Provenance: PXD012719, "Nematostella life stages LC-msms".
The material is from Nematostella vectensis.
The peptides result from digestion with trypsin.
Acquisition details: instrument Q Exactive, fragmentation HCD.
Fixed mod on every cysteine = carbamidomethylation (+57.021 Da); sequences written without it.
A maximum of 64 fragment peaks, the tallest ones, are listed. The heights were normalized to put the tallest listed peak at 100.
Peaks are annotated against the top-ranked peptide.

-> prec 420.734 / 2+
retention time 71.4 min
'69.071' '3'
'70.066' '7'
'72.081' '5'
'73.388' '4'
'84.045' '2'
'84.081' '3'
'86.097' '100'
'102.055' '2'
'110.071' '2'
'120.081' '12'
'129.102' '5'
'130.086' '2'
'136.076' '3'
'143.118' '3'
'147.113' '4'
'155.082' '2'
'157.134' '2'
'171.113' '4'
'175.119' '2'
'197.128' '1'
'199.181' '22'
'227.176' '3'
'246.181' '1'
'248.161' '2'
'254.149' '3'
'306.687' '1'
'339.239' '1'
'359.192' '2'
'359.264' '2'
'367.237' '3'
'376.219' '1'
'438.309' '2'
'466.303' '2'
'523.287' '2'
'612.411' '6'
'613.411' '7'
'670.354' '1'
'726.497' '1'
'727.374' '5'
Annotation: 147.113 y1, 248.161 y2, 376.219 y3, 523.287 y4, 670.354 y5, 727.374 y6, 171.113 b2, 129.102 y1-H2O, 130.086 y1-NH3, 359.192 y3-NH3, 143.118 a2, 84.045 Q-NH3 immonium, 84.081 K-NH3 immonium, 86.097 L/I immonium, 120.081 F immonium
Best candidate: IGFFQTK
ID confidence: 99%
Chemical formula: C41H61N9O10
Calculated mass: 839.4541 Da
Explained intensity: 63%
Backbone bonds with an ion: 6 of 6
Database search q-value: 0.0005
Species: Nematostella vectensis
Observed mass: 839.453 Da
Order taken from the database: none